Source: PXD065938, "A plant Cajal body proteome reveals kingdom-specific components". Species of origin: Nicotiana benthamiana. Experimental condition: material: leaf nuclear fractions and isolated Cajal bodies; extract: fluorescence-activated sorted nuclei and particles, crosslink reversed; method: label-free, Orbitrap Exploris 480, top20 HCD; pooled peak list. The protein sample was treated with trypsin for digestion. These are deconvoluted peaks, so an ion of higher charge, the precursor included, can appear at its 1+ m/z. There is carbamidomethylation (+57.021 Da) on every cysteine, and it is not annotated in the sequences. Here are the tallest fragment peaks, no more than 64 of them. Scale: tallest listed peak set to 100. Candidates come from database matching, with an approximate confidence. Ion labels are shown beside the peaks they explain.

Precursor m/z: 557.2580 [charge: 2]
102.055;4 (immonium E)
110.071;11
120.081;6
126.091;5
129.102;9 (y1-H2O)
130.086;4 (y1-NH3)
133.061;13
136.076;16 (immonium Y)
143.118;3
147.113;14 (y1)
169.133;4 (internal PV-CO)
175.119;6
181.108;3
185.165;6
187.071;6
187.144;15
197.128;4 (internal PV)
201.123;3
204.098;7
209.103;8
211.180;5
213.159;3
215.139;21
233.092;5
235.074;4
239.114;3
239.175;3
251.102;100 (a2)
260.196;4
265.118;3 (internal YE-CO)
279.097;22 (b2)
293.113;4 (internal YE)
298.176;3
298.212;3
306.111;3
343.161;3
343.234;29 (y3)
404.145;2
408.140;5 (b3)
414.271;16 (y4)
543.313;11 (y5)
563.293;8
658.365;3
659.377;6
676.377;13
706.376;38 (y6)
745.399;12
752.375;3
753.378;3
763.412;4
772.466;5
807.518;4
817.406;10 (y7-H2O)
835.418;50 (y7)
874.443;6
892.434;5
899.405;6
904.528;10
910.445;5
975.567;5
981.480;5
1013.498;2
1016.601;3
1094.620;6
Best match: DYEYEAPVK 99%
PTMs: none
Formula: C51H72N10O18
Calculated mass: 1112.5026 Da
Mass error: -1.0 ppm
Explained intensity: 57%